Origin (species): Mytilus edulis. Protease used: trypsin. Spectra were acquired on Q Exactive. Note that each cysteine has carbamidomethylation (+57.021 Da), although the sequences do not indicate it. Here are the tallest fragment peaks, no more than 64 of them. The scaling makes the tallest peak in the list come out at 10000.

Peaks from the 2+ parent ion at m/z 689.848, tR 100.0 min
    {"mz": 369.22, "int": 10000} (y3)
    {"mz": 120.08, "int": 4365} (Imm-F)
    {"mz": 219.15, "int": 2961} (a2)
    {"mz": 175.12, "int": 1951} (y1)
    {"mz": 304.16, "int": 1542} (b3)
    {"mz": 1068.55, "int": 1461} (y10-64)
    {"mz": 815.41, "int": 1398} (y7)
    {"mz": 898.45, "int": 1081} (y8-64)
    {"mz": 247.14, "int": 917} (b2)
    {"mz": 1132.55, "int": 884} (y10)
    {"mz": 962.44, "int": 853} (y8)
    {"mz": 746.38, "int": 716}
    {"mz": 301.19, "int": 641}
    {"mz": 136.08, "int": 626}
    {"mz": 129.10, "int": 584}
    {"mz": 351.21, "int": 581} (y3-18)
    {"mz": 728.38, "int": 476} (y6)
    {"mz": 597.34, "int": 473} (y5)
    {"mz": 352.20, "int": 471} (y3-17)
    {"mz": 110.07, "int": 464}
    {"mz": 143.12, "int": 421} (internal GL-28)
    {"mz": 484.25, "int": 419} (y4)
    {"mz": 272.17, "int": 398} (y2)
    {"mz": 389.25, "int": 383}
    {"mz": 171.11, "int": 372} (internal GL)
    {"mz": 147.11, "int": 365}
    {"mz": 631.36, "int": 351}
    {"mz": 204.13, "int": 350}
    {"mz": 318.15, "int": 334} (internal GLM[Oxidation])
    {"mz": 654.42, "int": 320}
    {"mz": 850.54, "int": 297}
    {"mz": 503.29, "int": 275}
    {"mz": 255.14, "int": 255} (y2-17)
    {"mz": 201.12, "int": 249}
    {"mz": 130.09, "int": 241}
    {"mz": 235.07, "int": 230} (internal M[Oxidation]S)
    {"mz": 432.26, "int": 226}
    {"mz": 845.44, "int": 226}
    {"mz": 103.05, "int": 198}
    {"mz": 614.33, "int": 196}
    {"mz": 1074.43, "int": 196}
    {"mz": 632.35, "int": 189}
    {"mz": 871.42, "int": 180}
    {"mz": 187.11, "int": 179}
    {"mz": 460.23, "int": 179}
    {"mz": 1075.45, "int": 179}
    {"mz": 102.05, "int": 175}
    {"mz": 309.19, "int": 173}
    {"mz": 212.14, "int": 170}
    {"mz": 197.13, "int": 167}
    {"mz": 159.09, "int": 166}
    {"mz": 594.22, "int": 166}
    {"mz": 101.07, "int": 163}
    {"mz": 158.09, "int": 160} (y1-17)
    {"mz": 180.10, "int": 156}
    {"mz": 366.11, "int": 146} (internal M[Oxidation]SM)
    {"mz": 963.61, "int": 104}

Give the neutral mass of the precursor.
Evaluating 2 × (m/z − 1.00728) gives 1377.681 Da.

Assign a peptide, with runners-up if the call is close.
{"FVGLM[Oxidation]SMIDPPR": "99%"}